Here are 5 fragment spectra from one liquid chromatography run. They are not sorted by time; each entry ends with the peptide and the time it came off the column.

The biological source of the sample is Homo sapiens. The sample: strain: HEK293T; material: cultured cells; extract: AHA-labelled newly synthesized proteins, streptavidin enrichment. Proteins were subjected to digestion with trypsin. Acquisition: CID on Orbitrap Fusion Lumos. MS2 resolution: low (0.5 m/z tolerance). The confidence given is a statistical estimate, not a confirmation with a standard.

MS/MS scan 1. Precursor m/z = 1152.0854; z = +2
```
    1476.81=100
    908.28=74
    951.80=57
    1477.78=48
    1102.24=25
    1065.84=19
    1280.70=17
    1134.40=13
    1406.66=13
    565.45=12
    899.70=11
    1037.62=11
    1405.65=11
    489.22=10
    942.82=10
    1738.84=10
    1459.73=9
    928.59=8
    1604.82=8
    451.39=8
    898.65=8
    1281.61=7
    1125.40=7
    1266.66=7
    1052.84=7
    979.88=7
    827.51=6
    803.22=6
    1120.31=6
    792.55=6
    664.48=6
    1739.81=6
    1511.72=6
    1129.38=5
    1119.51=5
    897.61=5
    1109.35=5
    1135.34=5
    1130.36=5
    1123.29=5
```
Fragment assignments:
451.39,y1
489.22,b4
565.45,y2
664.48,y3
792.55,y4
803.22,y11²⁺
827.51,b7
908.28,y13²⁺
942.82,y14-H2O²⁺
951.80,y14²⁺
1037.62,y6
1065.84,y16²⁺
1119.51,b10-H2O
1266.66,b11
1280.70,y8
1281.61,y8 iso1
1459.73,y10-NH3
1476.81,y10
1477.78,y10 iso1
1511.72,b13
1604.82,y11
1738.84,b15
1739.81,b15 iso1
Match: [+42.0106]-MEVSPLQPVNENMQVNK[+304.2071] 99%
RT: 71.0 min

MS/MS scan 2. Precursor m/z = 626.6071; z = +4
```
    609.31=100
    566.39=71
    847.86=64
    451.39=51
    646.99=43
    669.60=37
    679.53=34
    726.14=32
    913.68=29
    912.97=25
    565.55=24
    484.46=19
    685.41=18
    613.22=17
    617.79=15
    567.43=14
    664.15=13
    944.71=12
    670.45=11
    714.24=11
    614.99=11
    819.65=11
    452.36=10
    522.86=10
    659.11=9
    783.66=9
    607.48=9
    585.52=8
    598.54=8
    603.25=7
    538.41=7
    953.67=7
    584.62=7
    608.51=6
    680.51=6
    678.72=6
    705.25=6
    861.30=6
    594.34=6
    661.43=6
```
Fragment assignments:
451.39,y1
452.36,y1 iso1
566.39,y2
567.43,y2 iso1
613.22,b8²⁺
661.43,y3-H2O
669.60,b9²⁺
679.53,y3
680.51,y3 iso1
726.14,b10²⁺
783.66,b11²⁺
847.86,b12²⁺
912.97,b13²⁺
Match: [+304.2071]-HLQIEIEGLIDQMIDK[+304.2071] 99%
RT: 144.9 min

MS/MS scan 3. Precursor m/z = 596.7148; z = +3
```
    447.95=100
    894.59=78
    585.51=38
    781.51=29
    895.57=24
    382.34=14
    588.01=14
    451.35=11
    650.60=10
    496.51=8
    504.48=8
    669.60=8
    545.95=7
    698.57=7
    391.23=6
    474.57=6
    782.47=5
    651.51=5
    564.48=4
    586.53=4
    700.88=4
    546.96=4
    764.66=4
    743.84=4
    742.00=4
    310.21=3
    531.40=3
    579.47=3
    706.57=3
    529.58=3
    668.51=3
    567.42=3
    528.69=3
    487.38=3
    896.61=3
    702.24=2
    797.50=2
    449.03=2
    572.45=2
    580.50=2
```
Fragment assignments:
447.95,y8²⁺
504.48,y9²⁺
545.95,b7²⁺
567.42,y5-H2O
585.51,y5
586.53,y5 iso1
668.51,b3
698.57,y6
781.51,b4
782.47,b4 iso1
797.50,y7
894.59,y8 or b5
Match: [+304.2071]-YISLLPVIPVTLR 99%
RT: 143.9 min

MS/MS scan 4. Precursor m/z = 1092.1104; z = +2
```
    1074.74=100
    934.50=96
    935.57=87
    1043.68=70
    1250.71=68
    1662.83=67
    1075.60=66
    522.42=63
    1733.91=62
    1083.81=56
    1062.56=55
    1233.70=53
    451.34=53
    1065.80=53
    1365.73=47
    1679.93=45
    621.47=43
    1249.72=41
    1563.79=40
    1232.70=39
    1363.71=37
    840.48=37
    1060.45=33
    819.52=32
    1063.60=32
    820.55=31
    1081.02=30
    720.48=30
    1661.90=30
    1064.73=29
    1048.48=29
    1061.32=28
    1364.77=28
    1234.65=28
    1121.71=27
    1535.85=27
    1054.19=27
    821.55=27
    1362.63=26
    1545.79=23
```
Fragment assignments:
451.34,y1
522.42,y2
621.47,y3
720.48,b5
819.52,b6
821.55,y5
934.50,b7
1062.56,b8
1063.60,b8 iso1
1121.71,y8
1233.70,b10
1234.65,b10 iso1
1249.72,y9
1362.63,b11
1364.77,y10
1545.79,b13-NH3
1661.90,b14
Match: [+304.2071]-SIGSAVDQGNESIVAK[+304.2071] 99%
RT: 23.3 min

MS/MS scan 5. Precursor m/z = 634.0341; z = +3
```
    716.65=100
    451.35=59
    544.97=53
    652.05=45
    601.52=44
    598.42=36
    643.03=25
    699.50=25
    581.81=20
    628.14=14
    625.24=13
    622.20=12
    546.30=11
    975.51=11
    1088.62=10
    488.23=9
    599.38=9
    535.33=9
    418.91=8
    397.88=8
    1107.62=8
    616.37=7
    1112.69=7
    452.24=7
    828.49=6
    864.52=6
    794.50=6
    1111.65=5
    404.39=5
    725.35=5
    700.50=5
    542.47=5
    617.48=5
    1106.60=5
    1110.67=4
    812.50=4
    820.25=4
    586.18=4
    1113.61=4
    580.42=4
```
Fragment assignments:
451.35,y1
452.24,y1 iso1
488.23,b5²⁺
544.97,b6²⁺
580.42,y2-H2O
598.42,y2
599.38,y2 iso1
601.52,b7²⁺
628.14,precursor-H2O³⁺
643.03,b8-H2O²⁺
652.05,b8²⁺
699.50,y3
700.50,y3 iso1
716.65,b9-H2O²⁺
725.35,b9²⁺
794.50,y4-H2O
812.50,y4
828.49,b4
975.51,b5
1088.62,b6
Match: [+304.2071]-NFFDFLLTFK[+304.2071] 99%
RT: 159.5 min